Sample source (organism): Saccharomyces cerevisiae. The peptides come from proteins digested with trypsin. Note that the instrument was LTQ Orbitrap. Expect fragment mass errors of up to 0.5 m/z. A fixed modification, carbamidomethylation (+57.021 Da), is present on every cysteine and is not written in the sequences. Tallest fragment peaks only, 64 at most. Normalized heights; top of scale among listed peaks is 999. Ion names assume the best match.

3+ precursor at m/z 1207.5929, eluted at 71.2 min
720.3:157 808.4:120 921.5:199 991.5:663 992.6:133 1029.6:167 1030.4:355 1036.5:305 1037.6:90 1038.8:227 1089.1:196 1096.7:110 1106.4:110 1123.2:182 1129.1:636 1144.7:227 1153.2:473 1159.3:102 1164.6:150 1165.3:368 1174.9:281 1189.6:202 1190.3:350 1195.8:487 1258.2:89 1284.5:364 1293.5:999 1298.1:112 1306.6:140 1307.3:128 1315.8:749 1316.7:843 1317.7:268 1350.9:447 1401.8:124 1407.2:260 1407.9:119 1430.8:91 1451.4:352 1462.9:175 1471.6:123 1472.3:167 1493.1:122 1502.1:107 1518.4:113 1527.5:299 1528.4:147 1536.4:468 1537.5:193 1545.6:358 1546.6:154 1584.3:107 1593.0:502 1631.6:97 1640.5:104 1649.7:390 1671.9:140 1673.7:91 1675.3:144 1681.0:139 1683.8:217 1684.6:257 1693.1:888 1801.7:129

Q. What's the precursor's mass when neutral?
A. First m/z − 1.00728, then × 3: 3619.757 Da.

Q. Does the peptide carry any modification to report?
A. No, nothing to report.

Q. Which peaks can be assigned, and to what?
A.
ion	m/z
y7	720.3
y10	991.5
y11	1106.4
y13	1316.7
y20++	1038.8
y22++	1164.6
y25++	1350.9
y26++	1407.2
y27++	1471.6
y28++	1536.4
y29++	1593.0
y30++	1649.7
y31++	1693.1
y31+++	1129.1
b7	808.4
b8	921.5
b9	1036.5
b10	1165.3
b12	1430.8
b13	1545.6
b14	1673.7
b15	1801.7
b19++	1089.1
b20++	1153.2
b22++	1258.2
b23++	1315.8
b25++	1401.8
b26++	1451.4
b27++	1502.1
b30++	1631.6
b31++	1681.0
b23-H2O++	1306.6
b31-H2O++	1671.9
b11 or y24++	1293.5
y10 isotope	992.6
b9 isotope	1037.6
y13 isotope	1317.7
b13 isotope	1546.6

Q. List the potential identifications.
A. VHSIIEEIDEQHDQQSSSNKPIDTAVTATSVNK
P(correct): 0.99
Lower-ranked matches: none in contention

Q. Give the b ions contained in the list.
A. b7, b8, b9, b10, b12, b13, b14, b15, b19, b20, b22, b23, b25, b26, b27, b30 and b31.

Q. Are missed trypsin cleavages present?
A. No site was missed.

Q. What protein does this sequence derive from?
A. Exportin-T (LOS1, P33418), residues 860 to 892.